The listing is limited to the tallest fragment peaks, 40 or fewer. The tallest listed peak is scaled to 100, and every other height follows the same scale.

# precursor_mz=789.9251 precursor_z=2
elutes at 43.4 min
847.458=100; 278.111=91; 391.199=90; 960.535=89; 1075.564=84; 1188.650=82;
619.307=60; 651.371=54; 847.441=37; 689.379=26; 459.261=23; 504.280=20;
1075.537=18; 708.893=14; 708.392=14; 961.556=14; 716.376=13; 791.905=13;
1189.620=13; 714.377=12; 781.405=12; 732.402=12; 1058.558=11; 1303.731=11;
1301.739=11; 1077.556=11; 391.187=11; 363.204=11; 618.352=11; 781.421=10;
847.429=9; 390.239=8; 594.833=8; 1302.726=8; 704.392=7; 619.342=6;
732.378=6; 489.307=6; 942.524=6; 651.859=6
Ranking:
1. YNIIDIGTAEVDKK (prob. 99%)
Elemental formula: C70H115N17O24 | Calculated monoisotopic mass: 1577.8301 Da | Error: +3.5 ppm | Share of listed intensity explained: 80% | Cleavages seen: 10 of 13 | Protein match: DUF11 domain-containing protein (NEF87_004105, A0ABY6HWE5) | Species: Candidatus Lokiarchaeum
Fragment annotation:
847.458=100 "y8"; 278.111=91 "b2"; 391.199=90 "b3"; 960.535=89 "y9"; 1075.564=84 "y10"; 1188.650=82 "y11";
619.307=60 "b5"; 651.371=54 "y12²⁺"; 847.441=37 "?"; 689.379=26 "y6"; 459.261=23 "?"; 504.280=20 "b4";
1075.537=18 "?"; 708.893=14 "y13²⁺ iso1"; 708.392=14 "y13²⁺"; 961.556=14 "?"; 716.376=13 "?"; 791.905=13 "?";
1189.620=13 "b11"; 714.377=12 "b6-H2O"; 781.405=12 "p-NH3²⁺"; 732.402=12 "b6"; 1058.558=11 "?"; 1303.731=11 "?";
1301.739=11 "y12"; 1077.556=11 "?"; 391.187=11 "?"; 363.204=11 "a3"; 618.352=11 "y5"; 781.421=10 "?";
847.429=9 "?"; 390.239=8 "y3"; 594.833=8 "y11²⁺"; 1302.726=8 "?"; 704.392=7 "?"; 619.342=6 "?";
732.378=6 "?"; 489.307=6 "y4"; 942.524=6 "y9-H2O"; 651.859=6 "?"

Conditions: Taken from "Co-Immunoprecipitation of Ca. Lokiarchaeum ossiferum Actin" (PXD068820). Sample from Candidatus Lokiarchaeum ossiferum. Sample details: material: formaldehyde-crosslinked cell lysate; treatment: IgG beads (control); extract: immunoprecipitation, on-bead digest. Digestion enzyme: trypsin. The experiment used timsTOF HT as its mass spectrometer.